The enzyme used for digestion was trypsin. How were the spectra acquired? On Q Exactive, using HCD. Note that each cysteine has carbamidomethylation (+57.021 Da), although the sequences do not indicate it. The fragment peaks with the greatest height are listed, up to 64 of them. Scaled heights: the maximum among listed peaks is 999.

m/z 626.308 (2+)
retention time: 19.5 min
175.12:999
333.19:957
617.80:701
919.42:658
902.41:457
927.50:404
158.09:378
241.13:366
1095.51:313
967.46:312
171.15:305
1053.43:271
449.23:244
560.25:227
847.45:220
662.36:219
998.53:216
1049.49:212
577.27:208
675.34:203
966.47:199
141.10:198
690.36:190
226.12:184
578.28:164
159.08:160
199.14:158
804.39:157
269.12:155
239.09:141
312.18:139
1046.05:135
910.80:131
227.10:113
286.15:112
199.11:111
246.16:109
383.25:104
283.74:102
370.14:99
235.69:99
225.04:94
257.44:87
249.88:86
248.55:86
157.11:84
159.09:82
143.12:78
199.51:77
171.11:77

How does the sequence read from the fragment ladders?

The precursor at m/z 626.308 with charge 2+ has a neutral mass of 1250.601 Da.

The y ions, taken from the C-terminus, build up from water plus a proton (19.018):
y1 175.12: +156.10 = R
y2 246.16: +71.04 = A
y3 333.19: +87.03 = S
y? 675.34: +342.15 = residues not identified by this step
y? 966.47: +291.13 = a gap that fits Q + Y (order open)
y? 1095.51: +129.04 = E
How far from the last y ion to MH+? 156.10 = R

Reading from the N-terminal end, the b series starts at a proton (1.007):
b2 286.15: +285.14 = a gap that fits E + R, or V + W (order open)
b4 577.27: +291.12 = a gap that fits Q + Y (order open)
b5 690.36: +113.09 = L/I
b6 804.39: +114.03 = N
b7 919.42: +115.03 = D
Spacing between the final b ion and MH+ minus water: 314.18 = a gap that fits K + W (order open)

Partial sequence: RE<291.12>LNDSAR. Read L as L or I.

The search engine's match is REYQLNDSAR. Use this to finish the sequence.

291.12 = YQ (calculated 291.122)
The whole peptide comes to 1250.600 Da, against 1250.601 measured.

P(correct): 0.99
Assigned peaks: y1 at 175.12 | y2 at 246.16 | y3 at 333.19 | y6 at 675.34 | y8 at 966.47 | y9 at 1095.51 | b2 at 286.15 | b4 at 577.27 | b5 at 690.36 | b6 at 804.39 | b7 at 919.42 | y1-H2O at 157.11 | y1-NH3 at 158.09 | b2-NH3 at 269.12 | b4-NH3 at 560.25 | b7-NH3 at 902.41 | a5 at 662.36 | precursor-NH3(2+) at 617.80 | internal SA at 159.08